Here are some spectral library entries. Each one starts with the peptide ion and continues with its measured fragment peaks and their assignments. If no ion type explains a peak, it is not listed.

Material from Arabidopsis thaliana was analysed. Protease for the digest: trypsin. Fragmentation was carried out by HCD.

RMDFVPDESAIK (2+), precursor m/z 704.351
129.102 <238> <y1-H2O>; 130.086 <296> <y1-NH3>; 147.112 <435> <y1>; 213.086 <143> <internal-PD>; 242.185 <34> <y2-H2O>;
260.196 <225> <y2>; 270.107 <26> <internal-ESA-H2O>; 288.118 <30> <internal-ESA>; 331.233 <73> <y3>; 342.129 <219> <internal-PDE>;
386.150 <35> <b3-NH3>; 403.176 <303> <b3>; 418.267 <93> <y4>; 429.162 <83> <internal-PDES>; 500.199 <56> <internal-PDESA>;
529.295 <29> <y5-H2O>; 530.233 <21> <b9-H2O++>; 533.220 <34> <b4-NH3>; 547.310 <88> <y5>; 550.244 <184> <b4>;
613.286 <32> <internal-PDESAI>; 621.318 <167> <a5>; 632.287 <88> <b5-NH3>; 649.313 <999> <b5>; 695.840 <31> <prec-NH3++>;
759.388 <162> <y7>; 844.365 <79> <b7-NH3>; 861.393 <685> <b7>; 962.442 <57> <a8>; 973.405 <29> <b8-NH3>;
990.435 <303> <b8>; 1005.517 <32> <y9>; 1049.475 <100> <a9>; 1059.457 <259> <b9-H2O>; 1077.467 <285> <b9>;
1120.509 <723> <a10>; 1130.500 <44> <b10-H2O>; 1148.504 <734> <b10>; 1233.594 <334> <a11>; 1261.591 <140> <b11>
Confidence: 99%

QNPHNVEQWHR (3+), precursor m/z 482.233
159.091 <166> <imm W>; 175.119 <999> <y1>; 225.098 <124> <b2-H2O>; 226.082 <133> <b2-NH3>; 287.130 <279> <b5-H2O++>;
294.167 <92> <y2-H2O>; 295.150 <171> <y2-NH3>; 312.178 <536> <y2>; 349.162 <165> <internal-NPH>; 460.197 <154> <b4-NH3>;
498.260 <315> <y3>; 553.268 <137> <y8++>; 573.250 <85> <b5-H2O>; 574.240 <352> <b5-NH3>; 609.290 <163> <y4-NH3>;
626.315 <394> <y4>; 673.303 <158> <b6-NH3>; 755.357 <312> <y5>; 854.429 <148> <y6>; 951.450 <118> <y7-NH3>;
968.466 <451> <y7>
Confidence: 99%